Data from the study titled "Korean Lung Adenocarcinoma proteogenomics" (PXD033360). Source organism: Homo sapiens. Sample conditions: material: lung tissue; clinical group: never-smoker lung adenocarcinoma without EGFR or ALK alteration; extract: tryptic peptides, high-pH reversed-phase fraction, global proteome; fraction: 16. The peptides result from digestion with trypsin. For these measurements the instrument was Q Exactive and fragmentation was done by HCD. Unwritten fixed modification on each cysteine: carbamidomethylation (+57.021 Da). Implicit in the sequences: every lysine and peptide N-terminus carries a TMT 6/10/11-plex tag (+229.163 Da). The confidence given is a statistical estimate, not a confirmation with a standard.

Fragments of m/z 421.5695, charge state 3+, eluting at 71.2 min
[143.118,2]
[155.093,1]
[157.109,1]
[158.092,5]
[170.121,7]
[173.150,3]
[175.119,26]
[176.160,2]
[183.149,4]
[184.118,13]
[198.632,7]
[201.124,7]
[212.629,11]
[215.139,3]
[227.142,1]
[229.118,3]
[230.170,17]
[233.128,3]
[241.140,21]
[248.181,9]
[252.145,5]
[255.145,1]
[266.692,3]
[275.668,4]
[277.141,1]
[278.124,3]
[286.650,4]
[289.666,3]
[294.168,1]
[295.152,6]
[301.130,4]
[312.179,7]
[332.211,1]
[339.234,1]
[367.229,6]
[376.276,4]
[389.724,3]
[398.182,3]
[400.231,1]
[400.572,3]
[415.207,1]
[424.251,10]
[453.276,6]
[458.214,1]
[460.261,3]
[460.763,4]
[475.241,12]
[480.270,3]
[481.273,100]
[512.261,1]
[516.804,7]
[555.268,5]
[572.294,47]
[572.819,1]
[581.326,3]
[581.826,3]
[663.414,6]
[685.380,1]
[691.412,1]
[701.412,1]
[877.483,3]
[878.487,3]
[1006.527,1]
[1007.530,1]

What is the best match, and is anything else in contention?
{"HGGPLPYHR": 0.99}

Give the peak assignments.
- 157.109: y1-H2O
- 158.092: y1-NH3
- 175.119: y1
- 184.118: b1^2+
- 212.629: b2^2+
- 230.170: whole tag
- 241.140: b3^2+
- 286.650: y4^2+
- 289.666: b4^2+
- 294.168: y2-H2O
- 295.152: y2-NH3
- 301.130: internal YH
- 312.179: y2
- 339.234: a1
- 367.229: b1
- 398.182: internal PYH
- 424.251: b2
- 453.276: a3
- 458.214: y3-NH3
- 475.241: y3
- 481.273: b3
- 555.268: y4-NH3
- 572.294: y4
- 663.414: a5
- 685.380: y5
- 691.412: b5

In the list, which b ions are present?
b1, b2, b3, b4 and b5.

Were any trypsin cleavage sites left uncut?
No missed cleavages.